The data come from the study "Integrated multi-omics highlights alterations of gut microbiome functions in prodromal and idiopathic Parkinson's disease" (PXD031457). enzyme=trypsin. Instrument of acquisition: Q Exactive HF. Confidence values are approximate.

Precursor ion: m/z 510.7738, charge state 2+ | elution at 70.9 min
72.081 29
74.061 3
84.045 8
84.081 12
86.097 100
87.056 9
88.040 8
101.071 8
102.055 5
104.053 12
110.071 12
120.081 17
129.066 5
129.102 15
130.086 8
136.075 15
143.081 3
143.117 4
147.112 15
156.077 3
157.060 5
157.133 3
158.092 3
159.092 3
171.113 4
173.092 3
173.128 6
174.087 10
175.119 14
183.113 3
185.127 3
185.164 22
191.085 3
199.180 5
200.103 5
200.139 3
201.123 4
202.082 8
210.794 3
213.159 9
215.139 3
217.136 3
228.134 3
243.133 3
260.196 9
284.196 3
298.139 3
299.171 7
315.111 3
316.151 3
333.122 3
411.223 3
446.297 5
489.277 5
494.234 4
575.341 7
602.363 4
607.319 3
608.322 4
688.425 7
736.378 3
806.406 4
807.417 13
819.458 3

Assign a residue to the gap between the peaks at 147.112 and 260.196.
It works out to 113.084, which fits leucine or isoleucine (L/I) (residue mass 113.084).

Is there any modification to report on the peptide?
None to report.

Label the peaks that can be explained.
147.11: y1 +K; 260.20: y2 +L; 446.30: y4 +SV; 575.34: y5 +E; 688.43: y6 +I; 819.46: y7 +M; 202.08: b2 +NS; 333.12: b3 +M; 129.10: y1-H2O; 130.09: y1-NH3; 215.14: y4-NH3++; 315.11: b3-H2O; 87.06: a1; 174.09: a2; 185.16: int(VL-CO); 213.16: int(VL); 243.13: int(IE); 298.14: int(ESV-H2O); 316.15: int(ESV); 72.08: Imm-V; 84.05: Imm-E-H2O; 84.08: Imm-K-NH3; 86.10: Imm-L/I; 102.06: Imm-E; 104.05: Imm-M

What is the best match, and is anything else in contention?
NSMIESVLK (confidence 0.99)

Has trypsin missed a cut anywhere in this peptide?
It has none.

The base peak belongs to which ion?
m/z 86.097 corresponds to Imm-L/I, i.e. the immonium ion of leucine or isoleucine.

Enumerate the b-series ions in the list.
b2 and b3.